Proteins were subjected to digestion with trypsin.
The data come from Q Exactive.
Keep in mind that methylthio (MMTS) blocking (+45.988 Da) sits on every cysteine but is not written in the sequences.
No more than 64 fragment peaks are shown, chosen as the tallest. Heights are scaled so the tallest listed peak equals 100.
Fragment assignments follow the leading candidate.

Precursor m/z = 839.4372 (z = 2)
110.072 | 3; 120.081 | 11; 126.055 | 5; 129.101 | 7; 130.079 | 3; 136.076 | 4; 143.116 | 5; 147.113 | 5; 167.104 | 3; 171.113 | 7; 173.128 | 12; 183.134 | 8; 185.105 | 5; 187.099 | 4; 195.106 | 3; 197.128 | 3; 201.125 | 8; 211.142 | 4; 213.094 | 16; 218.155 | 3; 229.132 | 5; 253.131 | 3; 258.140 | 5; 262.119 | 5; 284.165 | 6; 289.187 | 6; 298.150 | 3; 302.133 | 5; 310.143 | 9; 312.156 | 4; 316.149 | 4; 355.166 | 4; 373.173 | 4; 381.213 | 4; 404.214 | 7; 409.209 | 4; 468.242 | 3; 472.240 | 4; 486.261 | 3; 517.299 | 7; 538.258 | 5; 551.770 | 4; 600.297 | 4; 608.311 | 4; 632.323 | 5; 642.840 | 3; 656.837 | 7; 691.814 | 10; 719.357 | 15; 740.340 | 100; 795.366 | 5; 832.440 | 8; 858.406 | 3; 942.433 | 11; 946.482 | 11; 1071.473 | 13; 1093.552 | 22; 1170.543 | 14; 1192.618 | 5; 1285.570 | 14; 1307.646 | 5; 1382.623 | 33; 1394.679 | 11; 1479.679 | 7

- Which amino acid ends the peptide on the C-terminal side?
  The residue is lysine (K).

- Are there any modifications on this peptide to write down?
  No, there is none to report.

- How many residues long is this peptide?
  16 residues.

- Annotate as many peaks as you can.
  - 147.113: y1
- 289.187: y3
- 404.214: y4
- 517.299: y5
- 632.323: y6
- 719.357: y7
- 832.440: y8
- 946.482: y9
- 1093.552: y10
- 1192.618: y11
- 1307.646: y12
- 1394.679: y13
- 171.113: b2
- 486.261: b5
- 129.101: y1-H2O
- 201.125: y2-NH3
- 468.242: b5-H2O
- 143.116: a2
- 302.133: internal SDV
- 316.149: internal ISD
- 373.173: internal GISD
- 120.081: immonium F

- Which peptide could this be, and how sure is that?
  LGISDVFNISDIDAAK
Confidence: 0.99

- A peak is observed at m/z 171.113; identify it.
  The annotation at m/z 171.113 is b2, which stands for the first 2 residues (LG), charge 1+.

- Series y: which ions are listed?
  y1, y3, y4, y5, y6, y7, y8, y9, y10, y11, y12 and y13.